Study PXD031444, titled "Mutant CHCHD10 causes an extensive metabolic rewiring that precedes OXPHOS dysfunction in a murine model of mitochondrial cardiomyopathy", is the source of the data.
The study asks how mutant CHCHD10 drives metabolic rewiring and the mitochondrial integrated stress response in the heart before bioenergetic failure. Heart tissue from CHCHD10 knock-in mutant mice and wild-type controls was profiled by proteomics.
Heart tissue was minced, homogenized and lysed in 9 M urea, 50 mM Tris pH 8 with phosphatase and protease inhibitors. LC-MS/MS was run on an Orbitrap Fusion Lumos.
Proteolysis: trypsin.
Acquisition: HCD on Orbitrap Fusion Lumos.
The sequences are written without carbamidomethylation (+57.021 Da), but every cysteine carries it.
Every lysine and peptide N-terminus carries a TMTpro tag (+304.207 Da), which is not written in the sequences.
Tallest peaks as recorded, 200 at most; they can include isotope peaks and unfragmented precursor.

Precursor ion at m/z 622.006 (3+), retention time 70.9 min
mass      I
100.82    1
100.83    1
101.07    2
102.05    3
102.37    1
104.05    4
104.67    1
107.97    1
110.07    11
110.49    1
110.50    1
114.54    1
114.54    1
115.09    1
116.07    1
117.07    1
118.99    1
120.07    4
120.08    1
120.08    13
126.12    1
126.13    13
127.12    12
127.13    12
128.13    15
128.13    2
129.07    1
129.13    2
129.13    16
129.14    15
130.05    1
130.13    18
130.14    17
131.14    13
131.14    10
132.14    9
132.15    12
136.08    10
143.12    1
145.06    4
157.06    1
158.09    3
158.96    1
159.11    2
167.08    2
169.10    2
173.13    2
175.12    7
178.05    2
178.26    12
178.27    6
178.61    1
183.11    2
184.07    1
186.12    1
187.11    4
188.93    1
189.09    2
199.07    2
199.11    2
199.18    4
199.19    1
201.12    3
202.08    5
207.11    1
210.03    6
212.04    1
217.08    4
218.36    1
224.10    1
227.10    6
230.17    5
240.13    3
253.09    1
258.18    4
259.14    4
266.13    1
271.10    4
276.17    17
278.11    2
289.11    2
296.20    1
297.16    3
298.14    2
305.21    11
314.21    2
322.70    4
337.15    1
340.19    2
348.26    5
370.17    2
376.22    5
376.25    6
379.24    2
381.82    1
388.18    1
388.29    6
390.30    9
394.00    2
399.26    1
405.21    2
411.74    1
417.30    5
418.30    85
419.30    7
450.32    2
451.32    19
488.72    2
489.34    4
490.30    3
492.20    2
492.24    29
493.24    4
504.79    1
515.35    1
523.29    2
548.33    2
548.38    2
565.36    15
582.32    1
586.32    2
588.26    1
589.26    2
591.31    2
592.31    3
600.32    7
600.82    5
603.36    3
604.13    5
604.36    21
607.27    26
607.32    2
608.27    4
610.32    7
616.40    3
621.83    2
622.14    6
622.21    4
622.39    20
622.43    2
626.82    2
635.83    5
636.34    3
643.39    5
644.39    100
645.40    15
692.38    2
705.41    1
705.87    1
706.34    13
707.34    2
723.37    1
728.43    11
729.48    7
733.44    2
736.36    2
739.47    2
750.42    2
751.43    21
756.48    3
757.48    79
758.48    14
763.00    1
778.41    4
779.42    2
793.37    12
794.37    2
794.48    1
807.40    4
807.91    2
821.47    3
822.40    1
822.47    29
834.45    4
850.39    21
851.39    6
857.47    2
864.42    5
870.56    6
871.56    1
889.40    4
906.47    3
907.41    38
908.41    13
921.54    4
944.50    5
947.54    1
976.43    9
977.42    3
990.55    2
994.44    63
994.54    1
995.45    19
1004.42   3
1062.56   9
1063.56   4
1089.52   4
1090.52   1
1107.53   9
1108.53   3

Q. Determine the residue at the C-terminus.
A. R, that is, arginine.

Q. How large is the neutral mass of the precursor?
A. 1862.996 Da, found by subtracting 1.00728 from the m/z and multiplying the difference by 3.

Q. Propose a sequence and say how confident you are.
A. IPELLSGGSVDSETR [very strong]

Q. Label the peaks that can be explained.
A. y1 +R 175.12, y2 +T 276.17, y3 +E 405.21, y4 +S 492.24, y5 +D 607.27, y6 +V 706.34, y7 +S 793.37, y8 +G 850.39, y9 +G 907.41, y10 +S 994.44, y11 +L 1107.53, b1 +I 418.30, b2 +P 515.35, b3 +E 644.39, b4 +L 757.48, b5 +L 870.56, y1-NH3 158.09, y2-NH3 259.14, y3-NH3 388.18, y5-H2O 589.26, y9-H2O 889.40, y10-H2O 976.43, y10-NH3 977.42, y10-H2O(2+) 488.72, y11-H2O 1089.52, b4-H2O 739.47, a1 390.30, a3 616.40, a4 729.48, int. SG-CO 117.07, int. SG 145.06, int. SV-CO 159.11, int. SV-H2O 169.10, int. LS-CO 173.13, int. LS-H2O 183.11, int. SGG-H2O 184.07, int. SV 187.11, int. SE-CO 189.09, int. SE-H2O 199.07, int. PE-CO 199.11, int. LS 201.12, int. SGG 202.08, int. SE 217.08, int. PE 227.10, int. SGGS 289.11, int. LLS-H2O 296.20, int. LLS 314.21, int. PEL 340.19, E immonium 102.05, intact tag 305.21, reporter ion 126.12, reporter ion 126.13, reporter ion 127.12, reporter ion 127.13, reporter ion 128.13, reporter ion 128.13, reporter ion 129.13, reporter ion 129.13, reporter ion 129.14, reporter ion 130.13, reporter ion 130.14, reporter ion 131.14, reporter ion 131.14, reporter ion 132.14, reporter ion 132.15, b1 isotope 419.30, y4 isotope 493.24, y5 isotope 608.27, b3 isotope 645.40, y6 isotope 707.34, b4 isotope 758.48, y7 isotope 794.37, y8 isotope 851.39, y9 isotope 908.41, y10 isotope 995.45, y11-H2O isotope 1090.52, y11 isotope 1108.53

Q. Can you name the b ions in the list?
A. b1, b2, b3, b4 and b5.

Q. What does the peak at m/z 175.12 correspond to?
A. Ion y1 is the peak at m/z 175.12: the last residue (R), charge 1+.

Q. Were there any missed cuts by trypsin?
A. No missed sites.

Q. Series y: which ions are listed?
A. y1, y2, y3, y4, y5, y6, y7, y8, y9, y10 and y11.